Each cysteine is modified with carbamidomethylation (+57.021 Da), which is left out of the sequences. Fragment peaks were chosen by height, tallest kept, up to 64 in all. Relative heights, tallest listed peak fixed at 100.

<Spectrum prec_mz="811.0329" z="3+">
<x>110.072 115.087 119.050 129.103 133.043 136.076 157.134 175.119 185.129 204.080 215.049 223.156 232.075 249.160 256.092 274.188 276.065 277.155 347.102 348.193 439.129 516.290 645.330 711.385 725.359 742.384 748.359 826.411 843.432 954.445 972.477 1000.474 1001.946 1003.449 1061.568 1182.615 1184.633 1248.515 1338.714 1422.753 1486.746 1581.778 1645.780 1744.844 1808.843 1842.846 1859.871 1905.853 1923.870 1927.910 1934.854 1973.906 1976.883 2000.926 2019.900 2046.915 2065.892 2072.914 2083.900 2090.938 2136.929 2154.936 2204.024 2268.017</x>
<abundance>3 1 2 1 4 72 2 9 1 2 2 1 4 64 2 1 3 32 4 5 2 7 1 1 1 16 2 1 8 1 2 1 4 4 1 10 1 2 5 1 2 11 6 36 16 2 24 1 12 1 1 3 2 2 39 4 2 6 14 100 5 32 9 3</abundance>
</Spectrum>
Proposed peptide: YLACDYCM[Oxidation]RPLETPEQNVR (very strong, 99%)
PTMs: oxidation on M8 | Chemical formula: C102H159N29O34S3 | Theoretical neutral mass: 2430.0766 Da | Mass error: +0.1 ppm | Share of listed intensity explained: 91% | Neutral mass: 2430.077 Da | Order taken from the database: C7-M8, P10-L11, Q16-N17
Interpreted peaks:
| m/z | ion |
|---|---|
| 133.043 | imm. C(cam) |
| 136.076 | imm. Y |
| 157.134 | int. LA-CO |
| 175.119 | y1+ |
| 185.129 | int. LA |
| 204.080 | int. AC-CO |
| 232.075 | int. AC |
| 249.160 | a2+ |
| 274.188 | y2+ |
| 276.065 | int. CD |
| 277.155 | b2+ |
| 347.102 | int. ACD |
| 348.193 | b3+ |
| 439.129 | int. CDY |
| 516.290 | y4+ |
| 645.330 | y5+ |
| 725.359 | y6-NH3+ |
| 742.384 | y6+ |
| 826.411 | y7-NH3+ |
| 843.432 | y7+ |
| 972.477 | y8+ |
| 1182.615 | y10+ |
| 1338.714 | y11+ |
| 1581.778 | y13-CH4SO+ |
| 1645.780 | y13+ |
| 1744.844 | y14-CH4SO+ |
| 1808.843 | y14+ |
| 1859.871 | y15-CH4SO+ |
| 1905.853 | y15-H2O+ |
| 1923.870 | y15+ |
| 2019.900 | y16-CH4SO+ |
| 2065.892 | y16-H2O+ |
| 2083.900 | y16+ |
| 2090.938 | y17-CH4SO+ |
| 2136.929 | y17-H2O+ |
| 2154.936 | y17+ |
| 2204.024 | y18-CH4SO+ |
| 2268.017 | y18+ |

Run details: Species listed for the study: Spodoptera frugiperda and Trichoplusia ni. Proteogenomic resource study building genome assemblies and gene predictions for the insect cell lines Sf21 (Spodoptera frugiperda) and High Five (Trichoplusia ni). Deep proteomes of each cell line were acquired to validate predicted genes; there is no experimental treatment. Sample details: strain: Sf21; material: cells; extract: tryptic peptides, high pH reversed-phase prefractionated; method: MaxQuant Andromeda peak list, HCD FTMS. Proteins were digested with trypsin. Peaks come from MaxQuant's processed lists, in which most multiply charged fragments are given as 1+.